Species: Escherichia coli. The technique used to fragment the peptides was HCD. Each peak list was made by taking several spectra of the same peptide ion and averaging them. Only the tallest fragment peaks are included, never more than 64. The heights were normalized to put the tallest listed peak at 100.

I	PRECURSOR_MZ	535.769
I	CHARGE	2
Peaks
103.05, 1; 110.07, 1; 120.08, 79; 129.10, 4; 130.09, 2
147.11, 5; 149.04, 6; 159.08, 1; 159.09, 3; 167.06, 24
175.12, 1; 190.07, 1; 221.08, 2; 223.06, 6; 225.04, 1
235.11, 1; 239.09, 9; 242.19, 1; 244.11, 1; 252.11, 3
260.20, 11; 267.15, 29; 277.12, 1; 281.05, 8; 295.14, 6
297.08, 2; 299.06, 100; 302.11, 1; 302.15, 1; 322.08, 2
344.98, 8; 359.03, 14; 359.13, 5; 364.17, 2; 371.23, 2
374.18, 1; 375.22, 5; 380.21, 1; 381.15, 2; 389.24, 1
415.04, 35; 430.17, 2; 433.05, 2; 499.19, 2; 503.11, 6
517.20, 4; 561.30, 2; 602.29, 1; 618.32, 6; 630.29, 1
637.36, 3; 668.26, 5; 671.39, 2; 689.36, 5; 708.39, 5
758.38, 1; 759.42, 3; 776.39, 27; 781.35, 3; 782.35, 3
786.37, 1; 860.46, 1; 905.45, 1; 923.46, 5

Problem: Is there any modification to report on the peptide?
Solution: None.

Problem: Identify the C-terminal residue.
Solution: Lysine, written K.

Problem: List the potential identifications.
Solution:
1. FFSAGWDLK (99%)

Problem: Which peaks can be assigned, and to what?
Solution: 120.08 [immonium F]; 267.15 [a2]; 776.39 [y7]; 260.20 [y2]; 618.32 [y5]; 295.14 [b2]; 147.11 [y1]; 689.36 [y6]; 923.46 [y8]; 359.13 [internal GWD]; 375.22 [y3]; 129.10 [y1-H2O]; 159.09 [immonium W]; 130.09 [y1-NH3]; 430.17 [internal AGWD]; 561.30 [y4]; 364.17 [b3-H2O]; 905.45 [y8-H2O]; 758.38 [y7-H2O]; 242.19 [y2-H2O]

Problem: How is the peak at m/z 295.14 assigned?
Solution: The signal at m/z 295.14 corresponds to b2, namely the first 2 residues (FF), charge 1+.